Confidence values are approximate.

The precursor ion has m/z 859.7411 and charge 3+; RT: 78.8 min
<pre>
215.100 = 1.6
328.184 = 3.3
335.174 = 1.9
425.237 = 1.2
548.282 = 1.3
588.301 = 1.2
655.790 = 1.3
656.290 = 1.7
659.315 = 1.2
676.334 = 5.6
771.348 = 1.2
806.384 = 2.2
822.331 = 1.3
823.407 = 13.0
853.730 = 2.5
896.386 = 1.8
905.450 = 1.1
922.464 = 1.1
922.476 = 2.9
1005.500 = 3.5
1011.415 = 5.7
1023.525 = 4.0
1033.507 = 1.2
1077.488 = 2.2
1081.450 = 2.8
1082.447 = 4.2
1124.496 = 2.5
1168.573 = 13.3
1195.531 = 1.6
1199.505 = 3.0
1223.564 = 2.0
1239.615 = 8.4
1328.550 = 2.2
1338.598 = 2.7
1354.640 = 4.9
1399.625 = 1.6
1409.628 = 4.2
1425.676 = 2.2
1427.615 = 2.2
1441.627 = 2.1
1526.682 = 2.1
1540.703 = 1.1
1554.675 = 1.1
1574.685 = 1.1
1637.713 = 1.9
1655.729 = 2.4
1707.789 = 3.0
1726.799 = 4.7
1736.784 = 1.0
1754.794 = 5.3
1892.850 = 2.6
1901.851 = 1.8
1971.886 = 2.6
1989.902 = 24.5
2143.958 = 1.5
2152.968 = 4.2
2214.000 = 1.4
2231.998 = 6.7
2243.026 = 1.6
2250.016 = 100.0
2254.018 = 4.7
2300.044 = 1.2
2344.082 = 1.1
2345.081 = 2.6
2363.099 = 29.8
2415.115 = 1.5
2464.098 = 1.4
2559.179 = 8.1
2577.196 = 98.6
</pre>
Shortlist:
* DVMSTWKTKTSC(cam)ETVQIEYDR	strong
Molecular formula: C109H173N29O39S2
Explained intensity: 40%
Bonds covered: 6 of 20
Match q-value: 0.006
From protein: Uncharacterized protein zgc:113314 isoform X1 (zgc:113314, A0A6P6Q2Q5)
Protein positions: 19-39
Explained peaks:
m/z 215.100: b2
m/z 806.384: y6-NH3
m/z 823.407: y6
m/z 853.730: precursor-H2O 3+
m/z 905.450: y7-NH3
m/z 922.464: y7
m/z 1005.500: y8-H2O
m/z 1023.525: y8
m/z 1399.625: y11
m/z 1425.676: b12
m/z 1554.675: b13
m/z 1637.713: b14-H2O
m/z 1655.729: b14
m/z 1736.784: b15-H2O
m/z 1754.794: b15
m/z 2345.081: y19-H2O
m/z 2363.099: y19
m/z 2577.196: precursor

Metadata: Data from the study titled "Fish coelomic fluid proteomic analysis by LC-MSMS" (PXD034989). The enzyme used for digestion was trypsin. The instrument used was timsTOF Pro.